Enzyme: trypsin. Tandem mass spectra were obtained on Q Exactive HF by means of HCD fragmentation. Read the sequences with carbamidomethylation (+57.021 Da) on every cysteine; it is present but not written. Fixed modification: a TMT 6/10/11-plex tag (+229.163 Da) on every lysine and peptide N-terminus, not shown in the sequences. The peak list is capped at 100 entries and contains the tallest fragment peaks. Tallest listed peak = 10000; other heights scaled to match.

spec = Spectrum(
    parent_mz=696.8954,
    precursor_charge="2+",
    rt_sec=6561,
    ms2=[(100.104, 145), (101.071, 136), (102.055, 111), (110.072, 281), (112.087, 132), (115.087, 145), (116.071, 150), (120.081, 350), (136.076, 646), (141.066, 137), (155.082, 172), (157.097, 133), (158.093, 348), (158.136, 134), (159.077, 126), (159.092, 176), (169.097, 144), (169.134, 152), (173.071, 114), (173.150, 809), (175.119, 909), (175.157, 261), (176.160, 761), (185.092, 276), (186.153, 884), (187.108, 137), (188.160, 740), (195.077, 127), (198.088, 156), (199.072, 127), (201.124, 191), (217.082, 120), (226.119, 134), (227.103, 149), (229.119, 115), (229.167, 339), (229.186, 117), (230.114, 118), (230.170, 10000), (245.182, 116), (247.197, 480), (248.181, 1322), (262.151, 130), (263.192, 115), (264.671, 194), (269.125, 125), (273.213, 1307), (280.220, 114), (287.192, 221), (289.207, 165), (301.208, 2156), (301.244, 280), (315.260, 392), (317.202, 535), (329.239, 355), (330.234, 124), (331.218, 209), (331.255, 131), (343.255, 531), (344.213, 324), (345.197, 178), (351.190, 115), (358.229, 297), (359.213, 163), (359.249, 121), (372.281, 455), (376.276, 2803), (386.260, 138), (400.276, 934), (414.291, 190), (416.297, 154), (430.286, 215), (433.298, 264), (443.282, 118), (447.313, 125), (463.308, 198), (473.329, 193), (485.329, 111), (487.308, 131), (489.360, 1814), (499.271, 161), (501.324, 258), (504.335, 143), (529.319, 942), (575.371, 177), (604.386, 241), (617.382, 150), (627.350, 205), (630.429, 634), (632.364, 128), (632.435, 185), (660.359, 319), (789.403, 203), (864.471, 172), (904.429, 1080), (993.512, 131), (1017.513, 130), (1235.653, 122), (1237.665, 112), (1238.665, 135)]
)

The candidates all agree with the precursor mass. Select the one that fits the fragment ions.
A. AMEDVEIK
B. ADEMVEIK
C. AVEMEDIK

Answer: C, AVEMEDIK. Tally of matched b and y ions: 5 for A, 5 for B and 12 for C.

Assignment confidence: 99%
Fragment matches:
mz,ion
376.276,y1
489.360,y2
604.386,y3
864.471,y5
993.512,y6
301.208,b1
400.276,b2
529.319,b3
660.359,b4
789.403,b5
904.429,b6
1017.513,b7
359.249,y1-NH3
273.213,a1
372.281,a2
501.324,a3
632.364,a4
102.055,immonium E
230.170,whole tag